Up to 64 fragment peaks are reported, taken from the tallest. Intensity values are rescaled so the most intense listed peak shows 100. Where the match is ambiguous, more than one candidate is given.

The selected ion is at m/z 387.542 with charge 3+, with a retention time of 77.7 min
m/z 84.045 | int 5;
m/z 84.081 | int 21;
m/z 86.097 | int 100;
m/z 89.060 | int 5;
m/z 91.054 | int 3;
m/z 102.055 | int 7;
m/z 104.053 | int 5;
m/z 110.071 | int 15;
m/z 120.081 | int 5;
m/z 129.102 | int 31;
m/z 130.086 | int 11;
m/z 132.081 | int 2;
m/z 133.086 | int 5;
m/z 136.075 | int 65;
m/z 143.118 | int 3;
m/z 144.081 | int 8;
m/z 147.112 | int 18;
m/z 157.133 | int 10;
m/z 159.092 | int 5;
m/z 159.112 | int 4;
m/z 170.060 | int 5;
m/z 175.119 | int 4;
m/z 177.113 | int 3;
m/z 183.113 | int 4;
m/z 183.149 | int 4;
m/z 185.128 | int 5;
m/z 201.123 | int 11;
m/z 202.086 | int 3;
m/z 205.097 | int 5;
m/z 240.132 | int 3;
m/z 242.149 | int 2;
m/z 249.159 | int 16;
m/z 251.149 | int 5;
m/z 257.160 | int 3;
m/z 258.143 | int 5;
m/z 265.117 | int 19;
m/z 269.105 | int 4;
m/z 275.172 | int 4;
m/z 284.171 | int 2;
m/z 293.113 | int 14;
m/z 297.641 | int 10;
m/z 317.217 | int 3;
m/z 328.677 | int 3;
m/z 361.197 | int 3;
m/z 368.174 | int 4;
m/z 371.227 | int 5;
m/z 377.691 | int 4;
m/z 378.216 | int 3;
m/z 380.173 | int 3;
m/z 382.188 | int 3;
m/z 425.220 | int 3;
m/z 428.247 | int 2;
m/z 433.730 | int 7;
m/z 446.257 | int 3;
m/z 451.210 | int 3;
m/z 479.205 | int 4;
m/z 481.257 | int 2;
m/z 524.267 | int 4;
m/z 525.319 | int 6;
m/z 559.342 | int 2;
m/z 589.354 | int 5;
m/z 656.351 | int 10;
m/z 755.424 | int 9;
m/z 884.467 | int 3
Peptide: LYEVMHLQK
P(correct): 99%
Alternatives: none in contention
PTMs: none
Formula: C53H85N13O14S
Theoretical neutral mass: 1159.6060 Da
Cleavages seen: 7 of 8
From protein: THO complex subunit 5 (THOC5, Q13769)
Location: 134-142
Species: Homo sapiens
Order not fixed by the main ion series: H6-L7
Peak labels: y1 = 147.11; y2 = 275.17; y4 = 525.32; y5 = 656.35; y5^2+ = 328.68; y6 = 755.42; y6^2+ = 378.22; y7 = 884.47; y8^2+ = 524.27; y1-H2O = 129.10; y1-NH3 = 130.09; y2-H2O = 257.16; y2-NH3 = 258.14; y3-NH3 = 371.23; y7-H2O^2+ = 433.73; a2 = 249.16; int(LQ) = 242.15; int(HL) = 251.15; int(YE-CO) = 265.12; int(MH) = 269.11; int(YE) = 293.11; int(VMH) = 368.17; int(MHL) = 382.19; int(VMHL) = 481.26; immonium E-H2O = 84.05; immonium K-NH3 = 84.08; immonium L/I = 86.10; immonium E = 102.06; immonium M = 104.05; immonium H = 110.07; immonium Y = 136.08

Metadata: Organism(s): Homo sapiens. Recorded for this sample: strain: K562; treatment: none (nuclear proteome); extract: nuclear extract, FASP digest; method: label-free, SAX fractionation; fraction: SAX pH 8. Spectra were acquired by HCD fragmentation.